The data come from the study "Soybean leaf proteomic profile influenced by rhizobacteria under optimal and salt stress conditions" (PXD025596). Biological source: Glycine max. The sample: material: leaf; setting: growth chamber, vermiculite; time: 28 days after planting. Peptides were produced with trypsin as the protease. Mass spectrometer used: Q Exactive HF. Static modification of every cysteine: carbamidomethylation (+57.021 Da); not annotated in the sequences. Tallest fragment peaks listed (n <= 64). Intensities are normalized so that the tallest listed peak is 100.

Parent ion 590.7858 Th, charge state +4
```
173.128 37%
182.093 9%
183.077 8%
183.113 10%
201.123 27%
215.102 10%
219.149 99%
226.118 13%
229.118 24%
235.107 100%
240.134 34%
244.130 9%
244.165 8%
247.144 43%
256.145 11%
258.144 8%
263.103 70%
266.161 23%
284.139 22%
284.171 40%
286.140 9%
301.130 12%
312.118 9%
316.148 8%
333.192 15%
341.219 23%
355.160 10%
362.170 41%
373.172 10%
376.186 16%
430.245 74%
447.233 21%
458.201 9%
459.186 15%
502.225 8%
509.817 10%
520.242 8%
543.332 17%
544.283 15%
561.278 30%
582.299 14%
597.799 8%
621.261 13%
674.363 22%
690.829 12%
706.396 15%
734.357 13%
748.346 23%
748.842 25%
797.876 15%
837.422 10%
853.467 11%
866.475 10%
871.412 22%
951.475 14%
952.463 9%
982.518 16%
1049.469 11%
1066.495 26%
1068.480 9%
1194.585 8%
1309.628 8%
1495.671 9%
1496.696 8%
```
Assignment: GSLDFVFVDADKDNYLNYHK [near certain, 99%]
PTMs: none | Formula: C108H154N26O34 | Calculated mass: 2359.1121 Da | Error: +0.9 ppm | Bond coverage: 16 of 19 | From protein: O-methyltransferase SOMT-9 (SOMT-9, C6SVC4) | Organism: Glycine max | Neutral mass: 2359.114 Da | Order taken from the database: G1-L3, H19-K20
Fragment assignments: 362.17 -> DFV internal; 284.17 -> y2; 240.13 -> b3-H2O; 561.28 -> y4; 1066.50 -> y8; 748.84 -> y12++ isotope; 266.16 -> y2-H2O; 748.35 -> y12++; 674.36 -> y5; 871.41 -> y14++; 447.23 -> y3; 376.19 -> LDF internal; 797.88 -> y13++; 951.48 -> y7; 690.83 -> y11++; 1049.47 -> y8-NH3; 373.17 -> b4; 837.42 -> y6; 355.16 -> b4-H2O; 1495.67 -> y12; 286.14 -> VDA internal; 1309.63 -> y10; 316.15 -> SLD internal; 597.80 -> y9++; 520.24 -> b5; 258.14 -> b3; 1194.59 -> y9; 502.23 -> b5-H2O